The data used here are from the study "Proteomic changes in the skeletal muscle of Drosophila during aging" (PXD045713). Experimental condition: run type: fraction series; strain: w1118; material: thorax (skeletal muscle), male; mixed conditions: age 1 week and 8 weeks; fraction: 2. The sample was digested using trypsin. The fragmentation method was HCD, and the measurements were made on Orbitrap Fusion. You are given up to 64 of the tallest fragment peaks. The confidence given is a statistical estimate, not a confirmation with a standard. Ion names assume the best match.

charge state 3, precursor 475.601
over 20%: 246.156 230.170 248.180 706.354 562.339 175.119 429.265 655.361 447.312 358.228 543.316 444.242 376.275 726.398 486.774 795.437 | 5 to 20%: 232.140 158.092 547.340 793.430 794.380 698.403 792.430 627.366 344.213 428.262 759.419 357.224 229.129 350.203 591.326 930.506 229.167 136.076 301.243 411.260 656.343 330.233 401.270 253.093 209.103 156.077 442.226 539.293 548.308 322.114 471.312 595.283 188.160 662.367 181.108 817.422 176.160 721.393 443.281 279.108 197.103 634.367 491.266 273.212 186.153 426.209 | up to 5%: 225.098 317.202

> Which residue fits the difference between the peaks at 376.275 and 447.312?
The observed gap, 71.037, agrees with the residue mass of alanine (A), 71.037.

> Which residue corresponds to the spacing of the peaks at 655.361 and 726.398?
A difference of 71.037 is observed; it matches alanine (A), residue mass 71.037.

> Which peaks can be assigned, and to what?
cleaved tag = 230.170, a1 = 330.233, y4^2 = 350.203, b1 = 358.228, y1 = 376.275, a2 = 401.270, b2 = 429.265, y2 = 447.312, y3 = 562.339, a4 = 627.366, b4 = 655.361, a5 = 698.403, b5 = 726.398

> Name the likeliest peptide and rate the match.
(tmt)-QAPEAHDAK(tmt) (0.99)